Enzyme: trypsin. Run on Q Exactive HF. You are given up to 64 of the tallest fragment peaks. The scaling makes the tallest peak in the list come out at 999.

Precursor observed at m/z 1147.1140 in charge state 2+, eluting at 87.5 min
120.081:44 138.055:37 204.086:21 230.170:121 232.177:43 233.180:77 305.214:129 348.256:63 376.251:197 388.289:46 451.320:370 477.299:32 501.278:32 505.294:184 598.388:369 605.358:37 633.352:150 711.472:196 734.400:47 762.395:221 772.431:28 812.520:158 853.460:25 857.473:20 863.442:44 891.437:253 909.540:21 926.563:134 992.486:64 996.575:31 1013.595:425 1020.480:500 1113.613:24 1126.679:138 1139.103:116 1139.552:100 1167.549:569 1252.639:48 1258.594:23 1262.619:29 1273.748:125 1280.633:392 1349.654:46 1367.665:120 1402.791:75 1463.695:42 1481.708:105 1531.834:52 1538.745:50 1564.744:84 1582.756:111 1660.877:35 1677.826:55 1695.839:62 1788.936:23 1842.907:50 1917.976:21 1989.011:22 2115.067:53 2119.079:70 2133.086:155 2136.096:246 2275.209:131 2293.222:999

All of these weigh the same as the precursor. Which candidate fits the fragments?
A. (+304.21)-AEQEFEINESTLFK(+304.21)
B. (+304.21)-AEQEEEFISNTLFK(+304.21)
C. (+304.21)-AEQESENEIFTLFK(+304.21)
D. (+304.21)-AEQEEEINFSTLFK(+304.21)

B. b and y ions that find a matching peak: 16 for A, 26 for B, 16 for C and 20 for D.

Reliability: very high
Fragment ions:
ion	m/z
imm F	120.081
cleaved tag	305.214
a1	348.256
b1	376.251
y1	451.320
a2	477.299
b2	505.294
y2	598.388
a3	605.358
b3	633.352
y3	711.472
a4	734.400
b4	762.395
y4	812.520
a5	863.442
b5	891.437
y5-NH3	909.540
y5	926.563
a6	992.486
y6-NH3	996.575
y6	1013.595
b6	1020.480
y7	1126.679
a7	1139.552
b7	1167.549
a8	1252.639
b8-H2O	1262.619
y8	1273.748
b8	1280.633
b9-H2O	1349.654
b9	1367.665
y9	1402.791
b10-H2O	1463.695
b10	1481.708
y10	1531.834
b11-H2O	1564.744
b11	1582.756
y11	1660.877
b12-H2O	1677.826
b12	1695.839
y12	1788.936
b13	1842.907
y13	1917.976
prec	2293.222